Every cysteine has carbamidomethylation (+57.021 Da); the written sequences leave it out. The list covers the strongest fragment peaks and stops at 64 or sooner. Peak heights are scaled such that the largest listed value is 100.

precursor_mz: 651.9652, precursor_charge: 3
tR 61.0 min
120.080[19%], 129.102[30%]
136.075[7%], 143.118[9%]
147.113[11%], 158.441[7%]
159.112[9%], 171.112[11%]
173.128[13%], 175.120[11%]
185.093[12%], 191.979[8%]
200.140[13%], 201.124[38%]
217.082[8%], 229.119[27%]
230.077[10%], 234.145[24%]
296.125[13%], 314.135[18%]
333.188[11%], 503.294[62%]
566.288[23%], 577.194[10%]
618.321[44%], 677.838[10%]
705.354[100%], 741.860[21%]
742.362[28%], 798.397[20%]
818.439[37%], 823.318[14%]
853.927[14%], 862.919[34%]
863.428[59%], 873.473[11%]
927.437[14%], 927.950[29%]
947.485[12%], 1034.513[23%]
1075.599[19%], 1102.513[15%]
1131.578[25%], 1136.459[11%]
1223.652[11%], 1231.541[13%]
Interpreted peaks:
- y(1) +R, 175.120
- y(3) +TG, 333.188
- y(5) +GL, 503.294
- y(6) +D, 618.321
- y(7) +S, 705.354
- y(8) +I, 818.439
- y(9) +E, 947.485
- y(10) +S, 1034.513
- y(11) +P, 1131.578
- y(11)^2+, 566.288
- y(17)^2+, 862.919
- b(3) +GGD, 230.077
- b(9), 823.318
- b(12) +PSE, 1136.459
- b(6)-NH3, 577.194
- b(13)-H2O, 1231.541
- int GL-CO, 143.118
- int GL, 171.112
- int IS-CO, 173.128
- int PS, 185.093
- int IS, 201.124
- int SE, 217.082
- int PSE-H2O, 296.125
- int PSE, 314.135
- imm(Y), 136.075
- y(17)^2+ M+1, 863.428
Top hit: GGDNYSSAAPSEISDGLTGR [99%]
Molecular formula: C79H124N24O34; Monoisotopic mass: 1952.8712 Da; Precursor error: +1.3 ppm; Backbone bonds with an ion: 10 of 19; Protein match: Uncharacterized protein (TGME49_250820, A0A125YIE5); Organism: Toxoplasma gondii

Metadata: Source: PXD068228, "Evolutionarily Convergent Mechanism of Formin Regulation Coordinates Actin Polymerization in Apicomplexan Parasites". The specimen is from Toxoplasma gondii ME49. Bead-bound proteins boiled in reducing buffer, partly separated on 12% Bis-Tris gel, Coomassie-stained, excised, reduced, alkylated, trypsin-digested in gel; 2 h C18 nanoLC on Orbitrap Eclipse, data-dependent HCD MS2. Recorded for this sample: strain: ME49; extract: in-gel tryptic digest. Protease used: trypsin. The mass spectrometer was Orbitrap Eclipse.